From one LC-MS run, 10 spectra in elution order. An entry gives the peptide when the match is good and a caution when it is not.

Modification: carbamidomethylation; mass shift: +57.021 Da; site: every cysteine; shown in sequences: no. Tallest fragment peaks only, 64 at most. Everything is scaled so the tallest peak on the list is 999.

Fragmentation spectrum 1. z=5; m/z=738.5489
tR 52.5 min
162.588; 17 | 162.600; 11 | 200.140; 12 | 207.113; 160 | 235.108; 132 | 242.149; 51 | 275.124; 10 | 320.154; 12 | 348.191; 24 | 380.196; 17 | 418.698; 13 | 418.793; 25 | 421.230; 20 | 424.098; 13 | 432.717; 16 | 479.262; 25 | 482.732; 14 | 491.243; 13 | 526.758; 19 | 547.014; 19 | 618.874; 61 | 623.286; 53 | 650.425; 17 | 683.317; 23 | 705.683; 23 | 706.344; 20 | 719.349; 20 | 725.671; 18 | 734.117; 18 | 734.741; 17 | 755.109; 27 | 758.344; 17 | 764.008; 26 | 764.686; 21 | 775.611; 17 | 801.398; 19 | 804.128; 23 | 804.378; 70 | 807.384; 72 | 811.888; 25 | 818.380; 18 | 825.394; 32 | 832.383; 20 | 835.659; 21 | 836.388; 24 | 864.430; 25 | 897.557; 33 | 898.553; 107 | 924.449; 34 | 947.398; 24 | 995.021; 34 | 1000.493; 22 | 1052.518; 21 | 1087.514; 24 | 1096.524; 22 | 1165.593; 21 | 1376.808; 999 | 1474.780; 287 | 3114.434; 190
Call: AYLQVERPEGNAAPPLHQGATS[+79.9663]QEEALQSDHHK
Confidence: low, 55%
Also possible: AYLQVERPEGNAAPPLHQGAT[+79.9663]SQEEALQSDHHK [very low, 30%]
Assigned peaks for the first candidate:
207.113,a2
235.108,b2
348.191,b3
421.230,y3
432.717,y7^2
479.262,b8^2
623.286,y5
764.008,y20^3
864.430,y7
1096.524,y20-H3PO4^2
3114.434,y28

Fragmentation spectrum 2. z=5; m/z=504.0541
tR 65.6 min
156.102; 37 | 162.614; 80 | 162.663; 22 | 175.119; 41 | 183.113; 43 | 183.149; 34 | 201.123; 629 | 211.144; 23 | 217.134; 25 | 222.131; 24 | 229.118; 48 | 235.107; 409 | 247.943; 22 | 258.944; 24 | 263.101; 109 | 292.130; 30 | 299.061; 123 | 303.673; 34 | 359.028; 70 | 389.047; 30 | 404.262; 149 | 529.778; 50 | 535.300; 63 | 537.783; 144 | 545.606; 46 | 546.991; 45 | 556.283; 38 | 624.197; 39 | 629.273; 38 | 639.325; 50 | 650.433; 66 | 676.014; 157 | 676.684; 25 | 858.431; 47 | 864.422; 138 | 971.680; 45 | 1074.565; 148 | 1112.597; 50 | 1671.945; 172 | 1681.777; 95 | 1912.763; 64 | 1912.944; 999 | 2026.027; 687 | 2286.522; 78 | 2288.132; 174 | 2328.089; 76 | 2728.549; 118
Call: DIDFLSEKDHNKPLEEAMTKR
Confidence: high, 90%
Also possible: -
Assigned peaks:
175.119,y1
183.149,internal PL-CO
201.123,a2
211.144,internal PL
229.118,b2
235.107,internal DF-CO
263.101,internal DF
303.673,y5^2
404.262,y3
535.300,y4
537.783,y9^2
676.014,y17^3
864.422,y7
1074.565,y9
1912.944,y16
2026.027,y17
2288.132,y19

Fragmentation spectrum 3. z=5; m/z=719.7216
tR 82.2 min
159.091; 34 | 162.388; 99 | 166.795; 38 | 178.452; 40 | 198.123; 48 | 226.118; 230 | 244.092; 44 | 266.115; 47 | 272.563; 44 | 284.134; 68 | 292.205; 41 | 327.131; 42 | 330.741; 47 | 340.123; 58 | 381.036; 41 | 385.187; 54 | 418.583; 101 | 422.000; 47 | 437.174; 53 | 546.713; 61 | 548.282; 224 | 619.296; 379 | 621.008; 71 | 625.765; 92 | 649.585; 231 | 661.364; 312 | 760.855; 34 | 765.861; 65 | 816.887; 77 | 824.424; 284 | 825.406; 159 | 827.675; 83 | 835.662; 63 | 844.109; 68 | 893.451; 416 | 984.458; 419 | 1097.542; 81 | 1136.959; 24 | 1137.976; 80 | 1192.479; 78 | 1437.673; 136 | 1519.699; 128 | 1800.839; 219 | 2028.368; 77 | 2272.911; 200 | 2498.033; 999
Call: RLYDLYCLPQFEEDRGTSSCENNQPHTHQ
Confidence: high, 90%
Also possible: -
Assigned peaks:
198.123,internal PQ-CO
226.118,internal PQ
244.092,internal EN
284.134,y2
385.187,y3
548.282,b4
619.296,y5
661.364,b5
824.424,b6
984.458,b7
1097.542,b8
1136.959,y19^2
1192.479,y20-NH3^2
2272.911,y19
2498.033,y21

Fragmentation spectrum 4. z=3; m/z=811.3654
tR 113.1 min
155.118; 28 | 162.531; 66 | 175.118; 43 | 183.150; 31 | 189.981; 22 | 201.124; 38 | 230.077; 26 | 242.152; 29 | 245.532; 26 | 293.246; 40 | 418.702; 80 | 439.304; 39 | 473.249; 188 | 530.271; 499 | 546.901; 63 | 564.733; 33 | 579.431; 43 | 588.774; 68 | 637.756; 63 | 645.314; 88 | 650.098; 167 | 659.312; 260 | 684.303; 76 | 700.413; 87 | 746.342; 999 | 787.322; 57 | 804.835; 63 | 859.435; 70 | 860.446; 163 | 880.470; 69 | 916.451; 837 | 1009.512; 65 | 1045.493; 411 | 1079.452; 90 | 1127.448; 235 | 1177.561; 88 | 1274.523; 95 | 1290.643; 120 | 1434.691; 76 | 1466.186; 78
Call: TLRFS[+79.9663]LCSDNLEGISEGPSNR
Confidence: low, 60%
Also possible: T[+79.9663]LRFSLCSDNLEGISEGPSNR [very low, 35%]
Assigned peaks for the first candidate:
175.118,y1
201.124,internal IS
230.077,internal DN
473.249,y4
530.271,y5
588.774,b10-H3PO4^2
637.756,b10^2
645.314,b11-H3PO4^2
659.312,y6
700.413,b6-H3PO4
746.342,y7
859.435,y8
860.446,b7-H3PO4
916.451,y9
1045.493,y10
1274.523,b10

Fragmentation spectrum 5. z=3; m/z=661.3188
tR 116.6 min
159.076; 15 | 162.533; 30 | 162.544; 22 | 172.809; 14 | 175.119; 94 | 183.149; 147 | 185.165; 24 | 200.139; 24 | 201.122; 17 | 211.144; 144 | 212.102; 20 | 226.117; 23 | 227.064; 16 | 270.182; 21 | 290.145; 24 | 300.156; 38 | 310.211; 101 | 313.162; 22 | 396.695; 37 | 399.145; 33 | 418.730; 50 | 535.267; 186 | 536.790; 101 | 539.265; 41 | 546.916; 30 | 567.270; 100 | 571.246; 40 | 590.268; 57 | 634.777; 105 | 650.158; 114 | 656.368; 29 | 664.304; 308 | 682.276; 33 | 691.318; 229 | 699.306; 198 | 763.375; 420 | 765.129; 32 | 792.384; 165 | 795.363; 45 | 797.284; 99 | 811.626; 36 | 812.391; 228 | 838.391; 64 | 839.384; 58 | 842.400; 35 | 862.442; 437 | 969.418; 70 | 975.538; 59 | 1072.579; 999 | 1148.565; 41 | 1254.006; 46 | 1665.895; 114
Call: T[+79.9663]QSSGQQIPLVVESCIR
Confidence: low, 60%
Also possible: TQSS[+79.9663]GQQIPLVVESCIR [very low, 20%]; TQS[+79.9663]SGQQIPLVVESCIR [very low, 15%]
Assigned peaks for the first candidate:
175.119,y1
183.149,internal IP-CO
211.144,internal IP
212.102,b2-H3PO4
310.211,internal PLV
535.267,y4
536.790,y9^2
571.246,b6-H3PO4
664.304,y5
699.306,b7-H3PO4
763.375,y6
797.284,b7
812.391,b8-H3PO4
862.442,y7
975.538,y8
1072.579,y9

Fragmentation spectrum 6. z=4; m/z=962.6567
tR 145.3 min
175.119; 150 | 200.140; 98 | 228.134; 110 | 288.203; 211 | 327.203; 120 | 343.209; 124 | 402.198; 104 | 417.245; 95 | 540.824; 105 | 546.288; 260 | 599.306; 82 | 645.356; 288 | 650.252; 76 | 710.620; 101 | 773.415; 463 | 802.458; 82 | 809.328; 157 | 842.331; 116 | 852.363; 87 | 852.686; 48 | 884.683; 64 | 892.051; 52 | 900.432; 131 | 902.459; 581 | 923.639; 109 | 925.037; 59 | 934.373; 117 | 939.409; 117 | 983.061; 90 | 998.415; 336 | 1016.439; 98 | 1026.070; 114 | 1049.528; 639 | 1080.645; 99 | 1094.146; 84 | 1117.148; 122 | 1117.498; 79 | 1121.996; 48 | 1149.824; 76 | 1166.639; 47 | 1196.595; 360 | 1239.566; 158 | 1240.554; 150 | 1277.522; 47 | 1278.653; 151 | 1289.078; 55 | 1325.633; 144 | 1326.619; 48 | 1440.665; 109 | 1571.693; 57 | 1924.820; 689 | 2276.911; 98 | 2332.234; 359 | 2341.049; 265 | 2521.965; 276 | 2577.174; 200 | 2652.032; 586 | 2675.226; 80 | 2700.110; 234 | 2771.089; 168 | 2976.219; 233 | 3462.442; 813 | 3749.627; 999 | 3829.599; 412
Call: SAKDS[+79.9663]DDDEEVVHVDRDHFMDEFFEQVEEIR
Confidence: high, 90%
Also possible: S[+79.9663]AKDSDDDEEVVHVDRDHFMDEFFEQVEEIR [very low, 10%]
Assigned peaks for the first candidate:
175.119,y1
200.140,internal AK
228.134,internal QV
288.203,y2
402.198,b4
417.245,y3
546.288,y4
645.356,y5
710.620,b18^3
773.415,y6
884.683,b22^3
902.459,y7
1016.439,b18-H3PO4^2
1049.528,y8
1196.595,y9
1239.566,y19^2
1277.522,b22-H3PO4^2
1325.633,y10
1440.665,y11
1571.693,y12
2276.911,b19
2341.049,y18
2577.174,y20
2652.032,b22
3462.442,b29-H3PO4

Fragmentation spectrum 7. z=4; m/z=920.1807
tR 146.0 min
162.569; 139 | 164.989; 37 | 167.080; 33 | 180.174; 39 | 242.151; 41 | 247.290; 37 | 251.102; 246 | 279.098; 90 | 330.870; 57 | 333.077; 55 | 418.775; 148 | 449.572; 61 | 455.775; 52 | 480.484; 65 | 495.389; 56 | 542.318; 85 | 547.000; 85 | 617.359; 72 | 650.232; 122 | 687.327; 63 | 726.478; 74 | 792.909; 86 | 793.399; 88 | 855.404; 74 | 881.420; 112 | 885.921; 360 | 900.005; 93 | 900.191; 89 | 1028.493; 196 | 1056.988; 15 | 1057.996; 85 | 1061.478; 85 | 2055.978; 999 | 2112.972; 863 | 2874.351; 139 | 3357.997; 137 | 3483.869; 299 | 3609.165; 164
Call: DYLGDFIEHYAQLGPSTPEQIAQSSSGEDGGPRR
Confidence: low, 60%
Also possible: -
Assigned peaks:
242.151,internal QL
251.102,a2
279.098,b2
542.318,y5
885.921,y17^2
1028.493,y20^2
1056.988,y21^2
2055.978,y20
2112.972,y21
2874.351,b27-H2O

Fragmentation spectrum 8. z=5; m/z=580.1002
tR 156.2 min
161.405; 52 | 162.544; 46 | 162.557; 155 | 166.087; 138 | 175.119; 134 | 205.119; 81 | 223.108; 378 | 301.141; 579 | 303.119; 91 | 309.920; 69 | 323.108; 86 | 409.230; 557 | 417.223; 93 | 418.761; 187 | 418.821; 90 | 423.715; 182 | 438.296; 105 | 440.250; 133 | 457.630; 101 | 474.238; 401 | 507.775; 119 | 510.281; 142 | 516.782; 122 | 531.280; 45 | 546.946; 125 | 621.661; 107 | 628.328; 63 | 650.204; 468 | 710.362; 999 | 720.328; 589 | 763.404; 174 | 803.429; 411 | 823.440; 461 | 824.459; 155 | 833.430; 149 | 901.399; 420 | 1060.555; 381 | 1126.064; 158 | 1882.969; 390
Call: KES[+79.9663]LLSYLTGSIHSLHNLLEATPHR
Confidence: moderate, 80%
Also possible: KESLLS[+79.9663]YLTGSIHSLHNLLEATPHR [very low, 5%]
Assigned peaks for the first candidate:
175.119,y1
205.119,y3^2
409.230,y3
440.250,b4-H3PO4
510.281,y4
516.782,y9-H2O^2
628.328,y17^3
710.362,y6
720.328,b6-H2O
803.429,b7-H3PO4
823.440,y7
901.399,b7
1882.969,y17

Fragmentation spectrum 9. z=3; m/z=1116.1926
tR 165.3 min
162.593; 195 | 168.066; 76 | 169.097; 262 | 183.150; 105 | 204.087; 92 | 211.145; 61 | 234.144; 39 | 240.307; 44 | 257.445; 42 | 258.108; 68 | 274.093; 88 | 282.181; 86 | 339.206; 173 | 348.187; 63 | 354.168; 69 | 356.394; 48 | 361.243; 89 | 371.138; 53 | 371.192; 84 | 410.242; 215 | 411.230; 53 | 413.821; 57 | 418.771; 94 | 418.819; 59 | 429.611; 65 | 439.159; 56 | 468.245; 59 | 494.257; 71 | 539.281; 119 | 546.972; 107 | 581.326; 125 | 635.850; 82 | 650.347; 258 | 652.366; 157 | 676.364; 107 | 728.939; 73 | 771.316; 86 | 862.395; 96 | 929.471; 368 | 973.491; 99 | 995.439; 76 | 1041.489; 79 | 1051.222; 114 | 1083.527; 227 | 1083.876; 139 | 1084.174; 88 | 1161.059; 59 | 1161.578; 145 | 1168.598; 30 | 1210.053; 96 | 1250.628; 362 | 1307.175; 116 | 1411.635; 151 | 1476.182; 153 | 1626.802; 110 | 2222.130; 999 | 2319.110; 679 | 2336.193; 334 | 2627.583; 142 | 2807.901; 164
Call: APIQELYNPALESVAS[+79.9663]LDDLQRS[+79.9663]WETLK
Confidence: low, 55%
Also possible: APIQELYNPALES[+79.9663]VAS[+79.9663]LDDLQRSWETLK [very low, 15%]; APIQELYNPALES[+79.9663]VASLDDLQRS[+79.9663]WETLK [very low, 15%]
Assigned peaks for the first candidate:
169.097,b2
282.181,b3
361.243,y3
371.192,internal IQE
410.242,b4
468.245,internal PIQE
539.281,b5
581.326,internal PIQEL
652.366,b6
676.364,y5
862.395,y14-H3PO4^2
929.471,b8
995.439,y16-H2O^2
1083.527,prec-H3PO4^3

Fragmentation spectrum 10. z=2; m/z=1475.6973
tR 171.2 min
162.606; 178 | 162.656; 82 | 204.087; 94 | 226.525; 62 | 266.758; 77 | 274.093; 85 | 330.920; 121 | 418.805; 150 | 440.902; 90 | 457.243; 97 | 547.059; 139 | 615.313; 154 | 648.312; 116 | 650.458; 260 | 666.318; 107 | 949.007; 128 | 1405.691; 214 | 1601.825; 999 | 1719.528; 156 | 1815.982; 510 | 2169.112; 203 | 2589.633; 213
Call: GPS[+79.9663]PLTMGAQDTLPVAAAFTETVSAYFK
Confidence: low, 40%
Also possible: GPSPLTMGAQDT[+79.9663]LPVAAAFTETVSAYFK [very low, 10%]; GPSPLT[+79.9663]MGAQDTLPVAAAFTETVSAYFK [very low, 5%]
Assigned peaks for the first candidate:
457.243,y3
615.313,y5
666.318,b7-H3PO4
1405.691,y13
1601.825,y15
1815.982,y17
2169.112,y21-H2O

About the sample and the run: Sample: Carassius carassius. Peptides were produced with trypsin as the protease. Instrument used: Q Exactive.